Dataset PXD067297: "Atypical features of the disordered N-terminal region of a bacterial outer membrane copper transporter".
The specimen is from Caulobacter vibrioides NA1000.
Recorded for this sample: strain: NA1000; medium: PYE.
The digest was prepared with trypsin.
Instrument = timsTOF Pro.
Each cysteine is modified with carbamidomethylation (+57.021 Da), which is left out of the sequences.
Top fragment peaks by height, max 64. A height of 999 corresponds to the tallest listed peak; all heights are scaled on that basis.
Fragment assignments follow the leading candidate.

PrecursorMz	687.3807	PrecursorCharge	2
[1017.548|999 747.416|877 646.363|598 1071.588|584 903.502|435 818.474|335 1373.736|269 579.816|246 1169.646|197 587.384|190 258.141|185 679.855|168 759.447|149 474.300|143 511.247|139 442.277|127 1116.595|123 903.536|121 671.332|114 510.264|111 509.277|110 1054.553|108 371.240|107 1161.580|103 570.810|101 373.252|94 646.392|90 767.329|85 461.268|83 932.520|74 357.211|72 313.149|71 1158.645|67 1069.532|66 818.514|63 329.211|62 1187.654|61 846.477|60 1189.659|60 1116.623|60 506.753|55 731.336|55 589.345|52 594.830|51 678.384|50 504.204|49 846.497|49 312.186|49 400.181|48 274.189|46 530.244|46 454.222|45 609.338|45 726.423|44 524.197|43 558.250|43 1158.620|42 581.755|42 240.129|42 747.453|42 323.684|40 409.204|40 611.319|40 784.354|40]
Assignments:
274.19,y2 +VR
373.25,y3 +V
474.30,y4 +T
587.38,y5 +L
747.42,y6 +C
846.48,y7 +V
903.50,y8 +G
1017.55,y9 +N
509.28,y9²⁺
1116.62,y10 +V
1187.65,y11 +A
258.14,b3 +SVA
357.21,b4 +V
1169.65,y11-H2O
240.13,b3-H2O
454.22,b5-NH3
510.26,b6-H2O
511.25,b6-NH3
609.34,b7-H2O
678.38,parent-H2O²⁺
Proposed sequence: SVAVNGVCLTVVR
Reliability: confident, 99%
Mods: only the fixed ones; Theoretical neutral mass: 1372.7497 Da; Precursor mass error: -2.1 ppm; Bonds covered: 10 of 12; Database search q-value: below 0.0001; Organism: Caulobacter vibrioides; Observed mass: 1372.747 Da; Specificity: one end was not made by the enzyme; Residues the ladder does not order: S1-V2, V12-R13